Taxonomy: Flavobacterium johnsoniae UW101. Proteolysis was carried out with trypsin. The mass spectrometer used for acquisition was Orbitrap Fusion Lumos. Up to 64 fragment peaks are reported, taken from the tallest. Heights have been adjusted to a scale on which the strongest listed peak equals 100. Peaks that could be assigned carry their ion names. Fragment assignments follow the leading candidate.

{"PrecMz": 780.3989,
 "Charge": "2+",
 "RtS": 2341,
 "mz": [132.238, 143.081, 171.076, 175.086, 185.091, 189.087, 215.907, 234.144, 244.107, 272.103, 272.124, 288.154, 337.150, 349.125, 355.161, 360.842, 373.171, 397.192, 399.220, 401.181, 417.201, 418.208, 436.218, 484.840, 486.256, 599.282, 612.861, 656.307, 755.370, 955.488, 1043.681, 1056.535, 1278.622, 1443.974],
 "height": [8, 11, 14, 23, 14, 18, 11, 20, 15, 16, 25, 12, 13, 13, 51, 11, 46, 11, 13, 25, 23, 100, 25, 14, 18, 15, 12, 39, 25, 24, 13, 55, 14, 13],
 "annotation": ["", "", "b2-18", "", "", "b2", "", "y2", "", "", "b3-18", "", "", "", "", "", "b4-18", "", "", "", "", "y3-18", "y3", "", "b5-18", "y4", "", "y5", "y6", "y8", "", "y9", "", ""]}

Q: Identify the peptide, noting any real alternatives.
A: STTTITSIVGYW[Oxidation]SK
Conf.: 0.90

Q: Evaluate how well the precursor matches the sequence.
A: With a calculated m/z of 780.4012, the error comes to -3.0 ppm.

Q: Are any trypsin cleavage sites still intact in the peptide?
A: None were missed.

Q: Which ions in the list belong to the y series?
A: y2, y3, y4, y5, y6, y8 and y9.

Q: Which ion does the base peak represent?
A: m/z 418.208 is identified as y3-18, representing the last 3 residues (WSK), charge 1+ after loss of water.